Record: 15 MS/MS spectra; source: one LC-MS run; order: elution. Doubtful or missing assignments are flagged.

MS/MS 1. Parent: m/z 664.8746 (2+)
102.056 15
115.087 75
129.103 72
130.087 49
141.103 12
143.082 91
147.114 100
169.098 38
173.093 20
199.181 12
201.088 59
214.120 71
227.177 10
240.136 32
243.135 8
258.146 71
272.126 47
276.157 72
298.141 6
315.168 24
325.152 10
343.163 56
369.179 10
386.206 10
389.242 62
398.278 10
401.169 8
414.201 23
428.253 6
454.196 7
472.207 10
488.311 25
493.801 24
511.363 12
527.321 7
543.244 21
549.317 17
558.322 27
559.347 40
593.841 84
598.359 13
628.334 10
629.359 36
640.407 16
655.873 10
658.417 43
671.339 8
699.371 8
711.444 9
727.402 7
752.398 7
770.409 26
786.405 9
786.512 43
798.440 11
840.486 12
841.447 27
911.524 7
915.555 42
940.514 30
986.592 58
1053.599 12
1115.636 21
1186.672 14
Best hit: none found

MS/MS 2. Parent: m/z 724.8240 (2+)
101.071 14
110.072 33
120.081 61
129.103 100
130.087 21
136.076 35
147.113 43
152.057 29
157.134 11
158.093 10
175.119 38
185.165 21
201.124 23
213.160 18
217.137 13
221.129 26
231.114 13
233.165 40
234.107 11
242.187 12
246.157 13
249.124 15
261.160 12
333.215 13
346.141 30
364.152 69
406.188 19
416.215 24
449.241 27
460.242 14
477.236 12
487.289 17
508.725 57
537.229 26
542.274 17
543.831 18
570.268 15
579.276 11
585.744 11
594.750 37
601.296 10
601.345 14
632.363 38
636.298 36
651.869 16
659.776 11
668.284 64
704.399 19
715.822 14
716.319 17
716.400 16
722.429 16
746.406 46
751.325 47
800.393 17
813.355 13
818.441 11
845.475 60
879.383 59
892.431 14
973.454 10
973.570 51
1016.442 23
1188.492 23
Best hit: IFGDHQDVMAC[Carbamidomethyl]R (near certain, 99%)
Explained intensity: 42%
Marked peaks: 175.119 [y1] | 406.188 [y3] | 537.229 [y4] | 636.298 [y5] | 751.325 [y6] | 879.383 [y7] | 1016.442 [y8] | 508.725 [y8(2+)] | 1188.492 [y10] | 594.750 [y10(2+)] | 668.284 [y11(2+)] | 261.160 [b2] | 570.268 [b5] | 813.355 [b7] | 158.093 [y1-NH3] | 585.744 [y10-H2O(2+)] | 659.776 [y11-NH3(2+)] | 233.165 [a2] | 542.274 [a5] | 715.822 [precursor-H2O(2+)] | 716.319 [precursor-NH3(2+)] | 101.071 [immonium Q] | 110.072 [immonium H] | 120.081 [immonium F]

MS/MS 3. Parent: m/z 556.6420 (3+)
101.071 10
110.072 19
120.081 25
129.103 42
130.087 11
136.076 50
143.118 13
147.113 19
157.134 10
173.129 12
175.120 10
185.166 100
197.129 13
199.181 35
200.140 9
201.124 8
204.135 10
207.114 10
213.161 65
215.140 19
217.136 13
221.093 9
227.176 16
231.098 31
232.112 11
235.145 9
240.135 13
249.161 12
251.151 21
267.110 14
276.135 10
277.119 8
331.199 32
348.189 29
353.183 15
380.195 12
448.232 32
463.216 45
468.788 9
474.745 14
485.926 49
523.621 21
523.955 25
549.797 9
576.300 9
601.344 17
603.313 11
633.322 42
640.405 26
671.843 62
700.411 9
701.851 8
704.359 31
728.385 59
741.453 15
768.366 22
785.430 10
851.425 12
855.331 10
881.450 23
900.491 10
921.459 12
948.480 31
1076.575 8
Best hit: VLLHEKPFAGIN[Deamidated]GSGK (near certain, 99%)
Explained intensity: 65%
Marked peaks: 147.113 [y1] | 204.135 [y2] | 348.189 [y4] | 463.216 [y5] | 232.112 [y5(2+)] | 576.300 [y6] | 633.322 [y7] | 704.359 [y8] | 851.425 [y9] | 948.480 [y10] | 474.745 [y10(2+)] | 1076.575 [y11] | 603.313 [y12(2+)] | 671.843 [y13(2+)] | 448.232 [y13(3+)] | 728.385 [y14(2+)] | 485.926 [y14(3+)] | 523.621 [y15(3+)] | 213.161 [b2] | 129.103 [y1-H2O] | 130.087 [y1-NH3] | 185.166 [a2] | 199.181 [int LL-CO] | 227.176 [int LL] | 251.151 [int LH] | 267.110 [int HE] | 276.135 [int FAG] | 380.195 [int LHE] | 110.072 [immonium H] | 120.081 [immonium F] | 523.955 [y15(3+) iso1]

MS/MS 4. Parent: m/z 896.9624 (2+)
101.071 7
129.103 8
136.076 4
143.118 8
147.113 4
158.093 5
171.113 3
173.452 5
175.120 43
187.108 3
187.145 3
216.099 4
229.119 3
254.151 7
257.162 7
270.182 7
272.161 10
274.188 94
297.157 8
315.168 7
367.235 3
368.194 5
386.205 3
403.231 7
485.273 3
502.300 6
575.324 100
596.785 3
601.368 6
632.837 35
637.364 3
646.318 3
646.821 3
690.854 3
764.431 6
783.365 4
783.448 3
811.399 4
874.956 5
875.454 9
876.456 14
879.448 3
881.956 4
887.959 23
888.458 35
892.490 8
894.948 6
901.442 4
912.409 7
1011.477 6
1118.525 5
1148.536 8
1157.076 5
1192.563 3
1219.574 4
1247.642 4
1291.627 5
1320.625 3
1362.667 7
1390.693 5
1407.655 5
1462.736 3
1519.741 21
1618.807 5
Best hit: no reliable match

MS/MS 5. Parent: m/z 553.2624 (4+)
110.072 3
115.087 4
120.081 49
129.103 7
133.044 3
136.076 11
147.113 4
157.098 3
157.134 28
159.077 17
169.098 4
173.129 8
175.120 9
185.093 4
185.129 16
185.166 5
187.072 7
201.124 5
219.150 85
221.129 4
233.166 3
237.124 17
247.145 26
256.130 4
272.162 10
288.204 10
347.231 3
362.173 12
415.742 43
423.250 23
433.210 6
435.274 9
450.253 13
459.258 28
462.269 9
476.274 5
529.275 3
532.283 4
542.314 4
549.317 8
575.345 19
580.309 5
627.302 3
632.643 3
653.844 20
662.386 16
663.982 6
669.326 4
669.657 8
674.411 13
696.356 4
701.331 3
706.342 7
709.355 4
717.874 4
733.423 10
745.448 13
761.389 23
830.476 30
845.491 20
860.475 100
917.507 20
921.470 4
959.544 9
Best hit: unassigned

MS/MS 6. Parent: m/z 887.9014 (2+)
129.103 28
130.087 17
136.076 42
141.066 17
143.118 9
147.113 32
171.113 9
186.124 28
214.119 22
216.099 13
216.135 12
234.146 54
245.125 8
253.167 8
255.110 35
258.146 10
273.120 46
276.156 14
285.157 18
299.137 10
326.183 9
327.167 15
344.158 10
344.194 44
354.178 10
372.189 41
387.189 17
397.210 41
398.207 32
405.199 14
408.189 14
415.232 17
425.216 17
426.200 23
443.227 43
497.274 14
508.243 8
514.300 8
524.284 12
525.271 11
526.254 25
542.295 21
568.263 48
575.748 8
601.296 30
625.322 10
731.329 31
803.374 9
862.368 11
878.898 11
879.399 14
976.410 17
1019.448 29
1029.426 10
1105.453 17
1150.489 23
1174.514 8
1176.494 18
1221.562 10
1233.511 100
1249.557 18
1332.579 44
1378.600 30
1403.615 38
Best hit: no peptide assigned

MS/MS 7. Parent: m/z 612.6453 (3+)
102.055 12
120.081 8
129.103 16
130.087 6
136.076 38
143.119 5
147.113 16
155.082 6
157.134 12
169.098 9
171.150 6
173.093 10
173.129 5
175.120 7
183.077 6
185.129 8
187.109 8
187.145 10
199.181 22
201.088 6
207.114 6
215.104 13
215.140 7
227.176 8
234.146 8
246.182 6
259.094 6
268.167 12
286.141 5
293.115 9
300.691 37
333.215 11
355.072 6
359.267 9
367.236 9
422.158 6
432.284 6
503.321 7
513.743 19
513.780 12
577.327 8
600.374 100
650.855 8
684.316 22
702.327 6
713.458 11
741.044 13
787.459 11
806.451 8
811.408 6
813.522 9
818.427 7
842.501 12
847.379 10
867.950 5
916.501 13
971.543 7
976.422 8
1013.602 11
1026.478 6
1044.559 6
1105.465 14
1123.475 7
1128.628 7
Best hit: no peptide assigned

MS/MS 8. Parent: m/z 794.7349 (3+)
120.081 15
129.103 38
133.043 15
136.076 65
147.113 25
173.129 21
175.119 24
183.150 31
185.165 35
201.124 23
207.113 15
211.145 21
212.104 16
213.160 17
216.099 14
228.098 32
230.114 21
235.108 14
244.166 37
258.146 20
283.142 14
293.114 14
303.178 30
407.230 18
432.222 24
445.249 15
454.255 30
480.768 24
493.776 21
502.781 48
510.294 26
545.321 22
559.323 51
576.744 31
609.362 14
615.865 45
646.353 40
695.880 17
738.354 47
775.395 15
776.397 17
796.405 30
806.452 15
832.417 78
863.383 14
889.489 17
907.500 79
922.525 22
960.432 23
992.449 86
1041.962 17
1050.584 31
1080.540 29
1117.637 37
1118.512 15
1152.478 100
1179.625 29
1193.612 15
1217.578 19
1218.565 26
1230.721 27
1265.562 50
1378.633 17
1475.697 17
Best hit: KALEHNLTPILC[Carbamidomethyl]C[Carbamidomethyl]GESLE[Methyl]QR (toss-up, 40%) / KALEHNLTPILC[Carbamidomethyl]C[Carbamidomethyl]GE[Methyl]SLEQR (long shot, 10%)
The site of the modification is ambiguous.
Marked peaks (top candidate): 175.119 [y1] | 303.178 [y2] | 559.323 [y4] | 646.353 [y5] | 775.395 [y6] | 832.417 [y7] | 992.449 [y8] | 1152.478 [y9] | 576.744 [y9(2+)] | 1265.562 [y10] | 1475.697 [y12] | 738.354 [y12(2+)] | 806.452 [b7] | 907.500 [b8] | 454.255 [b8(2+)] | 502.781 [b9(2+)] | 1117.637 [b10] | 1230.721 [b11] | 615.865 [b11(2+)] | 695.880 [b12(2+)] | 889.489 [b8-H2O] | 445.249 [b8-H2O(2+)] | 493.776 [b9-H2O(2+)] | 173.129 [int SL-CO] | 183.150 [int PI-CO] | 201.124 [int SL] | 211.145 [int PI] | 133.043 [immonium C(cam)]

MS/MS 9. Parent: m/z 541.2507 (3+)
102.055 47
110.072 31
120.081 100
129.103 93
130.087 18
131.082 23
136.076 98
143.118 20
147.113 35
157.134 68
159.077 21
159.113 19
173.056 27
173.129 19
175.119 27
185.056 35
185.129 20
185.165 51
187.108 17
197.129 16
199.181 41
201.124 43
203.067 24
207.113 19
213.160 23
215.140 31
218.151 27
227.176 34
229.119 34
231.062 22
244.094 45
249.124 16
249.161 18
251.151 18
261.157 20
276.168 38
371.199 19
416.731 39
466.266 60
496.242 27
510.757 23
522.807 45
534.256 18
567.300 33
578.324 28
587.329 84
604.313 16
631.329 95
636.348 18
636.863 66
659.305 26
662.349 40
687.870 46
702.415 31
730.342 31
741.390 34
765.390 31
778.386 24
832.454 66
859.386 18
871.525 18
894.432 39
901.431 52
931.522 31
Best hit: not identified

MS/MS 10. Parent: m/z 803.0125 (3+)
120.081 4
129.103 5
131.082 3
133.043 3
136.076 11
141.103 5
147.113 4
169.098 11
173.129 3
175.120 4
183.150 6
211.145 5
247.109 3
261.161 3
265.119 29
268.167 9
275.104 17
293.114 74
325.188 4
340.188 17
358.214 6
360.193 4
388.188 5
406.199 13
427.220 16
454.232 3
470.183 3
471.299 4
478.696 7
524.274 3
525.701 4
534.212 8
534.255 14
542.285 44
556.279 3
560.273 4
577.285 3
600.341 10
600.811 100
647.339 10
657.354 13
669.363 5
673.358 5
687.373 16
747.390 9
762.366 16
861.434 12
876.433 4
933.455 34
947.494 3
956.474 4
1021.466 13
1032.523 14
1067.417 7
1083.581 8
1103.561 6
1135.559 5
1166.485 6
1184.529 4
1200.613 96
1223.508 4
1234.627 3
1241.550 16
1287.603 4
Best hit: SAN[Deamidated]GNHENNQVGYC[Carbamidomethyl]VDLPMMR (toss-up, 60%) / SANGN[Deamidated]HENNQVGYC[Carbamidomethyl]VDLPMMR (long shot, 10%) / SANGNHENN[Deamidated]QVGYC[Carbamidomethyl]VDLPMMR (long shot, 10%) / SANGNHEN[Deamidated]NQVGYC[Carbamidomethyl]VDLPMMR (long shot, 10%)
The site of the modification is ambiguous.
Marked peaks (top candidate): 175.120 [y1] | 534.255 [y4] | 647.339 [y5] | 762.366 [y6] | 861.434 [y7] | 1021.466 [y8] | 1184.529 [y9] | 1241.550 [y10] | 470.183 [b9(2+)] | 1067.417 [b10] | 534.212 [b10(2+)] | 1166.485 [b11] | 1223.508 [b12] | 525.701 [b10-NH3(2+)] | 131.082 [a2] | 133.043 [immonium C(cam)] | 136.076 [immonium Y]

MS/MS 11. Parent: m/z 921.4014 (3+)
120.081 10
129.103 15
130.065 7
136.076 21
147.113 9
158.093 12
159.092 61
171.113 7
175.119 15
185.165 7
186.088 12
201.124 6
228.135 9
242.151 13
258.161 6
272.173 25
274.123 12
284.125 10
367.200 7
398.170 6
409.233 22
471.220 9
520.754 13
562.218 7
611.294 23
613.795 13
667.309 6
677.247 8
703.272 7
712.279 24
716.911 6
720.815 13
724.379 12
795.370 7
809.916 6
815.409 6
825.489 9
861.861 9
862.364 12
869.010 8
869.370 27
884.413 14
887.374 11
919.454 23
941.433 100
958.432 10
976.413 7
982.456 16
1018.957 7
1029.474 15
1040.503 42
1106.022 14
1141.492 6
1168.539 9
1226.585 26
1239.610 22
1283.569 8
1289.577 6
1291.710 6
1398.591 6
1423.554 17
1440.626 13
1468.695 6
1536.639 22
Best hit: NATEFYHDTDNN[Deamidated]IWVGC[Carbamidomethyl]ISDHPR (toss-up, 60%) / NATEFYHDTDN[Deamidated]NIWVGC[Carbamidomethyl]ISDHPR (long shot, 30%)
The site of the modification is ambiguous.
Marked peaks (top candidate): 175.119 [y1] | 272.173 [y2] | 409.233 [y3] | 611.294 [y5] | 724.379 [y6] | 884.413 [y7] | 941.433 [y8] | 471.220 [y8(2+)] | 1040.503 [y9] | 520.754 [y9(2+)] | 1226.585 [y10] | 613.795 [y10(2+)] | 1018.957 [y17(2+)] | 186.088 [b2] | 1423.554 [b12] | 712.279 [b12(2+)] | 1536.639 [b13] | 861.861 [b14(2+)] | 398.170 [b4-H2O] | 703.272 [b12-H2O(2+)] | 158.093 [a2] | 201.124 [int IS] | 274.123 [int C[Carbamidomethyl]I] | 120.081 [immonium F] | 136.076 [immonium Y] | 159.092 [immonium W] | 862.364 [b14(2+) iso1]

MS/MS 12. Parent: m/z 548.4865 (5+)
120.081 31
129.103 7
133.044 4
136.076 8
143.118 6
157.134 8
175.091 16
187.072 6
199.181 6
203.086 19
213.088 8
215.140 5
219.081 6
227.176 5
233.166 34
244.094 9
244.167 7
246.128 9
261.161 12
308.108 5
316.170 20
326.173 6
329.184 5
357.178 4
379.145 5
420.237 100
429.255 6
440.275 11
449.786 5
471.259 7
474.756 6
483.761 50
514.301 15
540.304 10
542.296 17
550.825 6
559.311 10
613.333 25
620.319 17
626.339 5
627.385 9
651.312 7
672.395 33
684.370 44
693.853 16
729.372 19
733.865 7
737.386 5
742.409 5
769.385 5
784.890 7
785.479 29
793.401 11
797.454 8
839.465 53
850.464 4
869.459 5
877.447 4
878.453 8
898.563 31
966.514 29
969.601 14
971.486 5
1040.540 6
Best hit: no peptide assigned

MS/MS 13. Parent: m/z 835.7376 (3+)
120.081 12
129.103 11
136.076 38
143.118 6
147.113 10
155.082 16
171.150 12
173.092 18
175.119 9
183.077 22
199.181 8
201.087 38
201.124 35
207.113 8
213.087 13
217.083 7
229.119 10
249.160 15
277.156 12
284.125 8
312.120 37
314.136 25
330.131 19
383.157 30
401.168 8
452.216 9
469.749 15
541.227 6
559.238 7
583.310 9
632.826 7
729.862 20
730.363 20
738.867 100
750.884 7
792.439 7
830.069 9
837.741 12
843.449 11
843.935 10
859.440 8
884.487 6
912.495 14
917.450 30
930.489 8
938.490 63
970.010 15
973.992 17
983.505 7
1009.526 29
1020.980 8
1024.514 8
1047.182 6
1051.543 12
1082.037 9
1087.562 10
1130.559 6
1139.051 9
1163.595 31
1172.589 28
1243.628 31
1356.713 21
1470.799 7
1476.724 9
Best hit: DLDNTIFADHISNELKQNFDR (very likely, 90%)
Explained intensity: 15%
Marked peaks: 175.119 [y1] | 750.884 [y12(2+)] | 917.450 [y15(2+)] | 973.992 [y16(2+)] | 1024.514 [y17(2+)] | 1139.051 [y19(2+)] | 229.119 [b2] | 559.238 [b5] | 541.227 [b5-H2O] | 201.124 [a2] | 830.069 [precursor-NH3(3+)] | 120.081 [immonium F]

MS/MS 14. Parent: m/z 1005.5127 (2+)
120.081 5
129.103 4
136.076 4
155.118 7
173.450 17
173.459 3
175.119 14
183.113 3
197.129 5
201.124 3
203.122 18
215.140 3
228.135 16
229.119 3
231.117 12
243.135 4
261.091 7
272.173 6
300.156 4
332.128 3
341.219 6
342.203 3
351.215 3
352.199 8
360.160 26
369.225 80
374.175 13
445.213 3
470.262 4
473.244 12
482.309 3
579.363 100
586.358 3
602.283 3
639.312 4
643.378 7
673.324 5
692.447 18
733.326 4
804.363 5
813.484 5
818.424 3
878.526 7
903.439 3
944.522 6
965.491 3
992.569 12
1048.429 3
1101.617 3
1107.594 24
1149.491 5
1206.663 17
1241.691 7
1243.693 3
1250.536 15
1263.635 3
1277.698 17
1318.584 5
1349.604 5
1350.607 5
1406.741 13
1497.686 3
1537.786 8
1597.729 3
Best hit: none found

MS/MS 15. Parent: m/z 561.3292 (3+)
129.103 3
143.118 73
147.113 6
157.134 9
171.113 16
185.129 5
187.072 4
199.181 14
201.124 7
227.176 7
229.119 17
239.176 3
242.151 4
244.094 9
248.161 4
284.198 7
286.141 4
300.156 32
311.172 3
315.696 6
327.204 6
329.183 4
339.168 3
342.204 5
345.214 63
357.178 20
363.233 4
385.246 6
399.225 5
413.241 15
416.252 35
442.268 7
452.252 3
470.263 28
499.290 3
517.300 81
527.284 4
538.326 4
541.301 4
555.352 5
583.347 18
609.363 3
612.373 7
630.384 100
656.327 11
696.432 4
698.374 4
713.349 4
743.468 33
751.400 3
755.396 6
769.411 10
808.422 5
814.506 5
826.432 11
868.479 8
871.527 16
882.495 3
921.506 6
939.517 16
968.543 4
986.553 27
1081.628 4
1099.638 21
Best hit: GIIDAILDGAILTAPTK (likely, 75%)
Marked peaks: 147.113 [y1] | 248.161 [y2] | 345.214 [y3] | 416.252 [y4] | 517.300 [y5] | 630.384 [y6] | 315.696 [y6(2+)] | 743.468 [y7] | 814.506 [y8] | 871.527 [y9] | 986.553 [y10] | 1099.638 [y11] | 171.113 [b2] | 284.198 [b3] | 399.225 [b4] | 470.263 [b5] | 583.347 [b6] | 696.432 [b7] | 868.479 [b9] | 939.517 [b10] | 129.103 [y1-H2O] | 327.204 [y3-H2O] | 499.290 [y5-H2O] | 612.373 [y6-H2O] | 363.233 [y7-H2O(2+)] | 968.543 [y10-H2O] | 1081.628 [y11-H2O] | 452.252 [b5-H2O] | 921.506 [b10-H2O] | 143.118 [a2] | 442.268 [a5] | 555.352 [a6] | 157.134 [int AI-CO] | 185.129 [int AI] | 187.072 [int DA] | 199.181 [int II-CO] | 201.124 [int ID-CO] | 227.176 [int II] | 229.119 [int ID] | 242.151 [int GAI] | 244.094 [int DGA] | 286.141 [int LDG] | 300.156 [int IDA] | 342.204 [int IID] | 357.178 [int LDGA] | 413.241 [int IIDA]

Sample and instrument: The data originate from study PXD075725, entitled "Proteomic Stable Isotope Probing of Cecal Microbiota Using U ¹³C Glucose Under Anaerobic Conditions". Sample conditions: organism: mouse cecal microbiota; treatment: 100% U-13C glucose labelling; medium: deoxygenated M9 medium with 0.3 g/L sodium thioglycolate; setting: anaerobic incubation. The proteins had been digested by trypsin. The instrument was Orbitrap Fusion Lumos, and the fragmentation method was HCD.